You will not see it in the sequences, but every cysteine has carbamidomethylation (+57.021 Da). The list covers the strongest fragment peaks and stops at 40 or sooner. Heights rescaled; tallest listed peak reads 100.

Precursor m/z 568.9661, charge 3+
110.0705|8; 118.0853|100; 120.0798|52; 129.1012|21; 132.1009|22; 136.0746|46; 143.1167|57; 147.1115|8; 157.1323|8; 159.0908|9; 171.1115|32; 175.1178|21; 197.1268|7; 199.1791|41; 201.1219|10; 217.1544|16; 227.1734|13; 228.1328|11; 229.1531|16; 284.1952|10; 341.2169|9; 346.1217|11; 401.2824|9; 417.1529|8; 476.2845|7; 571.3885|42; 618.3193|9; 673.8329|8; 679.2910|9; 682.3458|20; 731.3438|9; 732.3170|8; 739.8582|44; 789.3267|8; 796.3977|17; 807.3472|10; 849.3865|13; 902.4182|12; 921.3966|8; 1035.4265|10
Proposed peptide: LLDQGEAGDNVGLLLR with a sodium ion in place of a proton (+21.982 Da) (unlocalised), probable
Ion assignments: 175.1178 [y1]; 199.1791 [a2]; 227.1734 [b2]; 284.1952 [int. GLL]; 401.2824 [y3]; 571.3885 [y5]; 618.3193 [y12^2]; 673.8329 [y13-NH3^2]; 682.3458 [y13^2]; 731.3438 [y14-NH3^2]; 732.3170 [b7-NH3]; 739.8582 [y14^2]; 789.3267 [b8-NH3]; 796.3977 [y15^2]; 1035.4265 [b10]

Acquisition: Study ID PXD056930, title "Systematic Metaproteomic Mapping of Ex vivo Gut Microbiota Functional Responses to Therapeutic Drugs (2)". Conditions of this sample: organism: human gut metagenome; material: feces (ex vivo cultured gut microbiota). The digest was prepared with trypsin. Instrument: Orbitrap Exploris 480; fragmentation: HCD.